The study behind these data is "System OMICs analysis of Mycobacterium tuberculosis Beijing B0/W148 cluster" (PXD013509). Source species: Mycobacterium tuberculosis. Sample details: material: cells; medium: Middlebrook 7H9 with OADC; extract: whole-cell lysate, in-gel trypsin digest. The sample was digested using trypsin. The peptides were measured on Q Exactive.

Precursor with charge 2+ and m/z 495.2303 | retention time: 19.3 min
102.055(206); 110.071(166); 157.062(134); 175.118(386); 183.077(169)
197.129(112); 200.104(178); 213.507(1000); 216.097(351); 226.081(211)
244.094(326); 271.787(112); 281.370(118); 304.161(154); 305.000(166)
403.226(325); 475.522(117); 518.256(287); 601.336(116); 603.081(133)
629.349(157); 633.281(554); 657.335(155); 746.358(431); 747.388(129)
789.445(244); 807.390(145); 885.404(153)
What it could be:
* NEIDDVER (prob. 0.99)
Modified residues: none
Chemical formula: C39H64N12O18
Precursor error: -0.1 ppm
Share of listed intensity explained: 48%
Bond coverage: 6 of 7
Species: Mycobacterium tuberculosis
Precursor neutral mass: 988.446 Da
Marked peaks: {"imm(E)": 102.06, "y(1)": 175.12, "a(2)": 216.10, "b(2)-18": 226.08, "b(2)": 244.09, "y(2)": 304.16, "y(3)": 403.23, "y(4)": 518.26, "y(5)": 633.28, "y(6)": 746.36}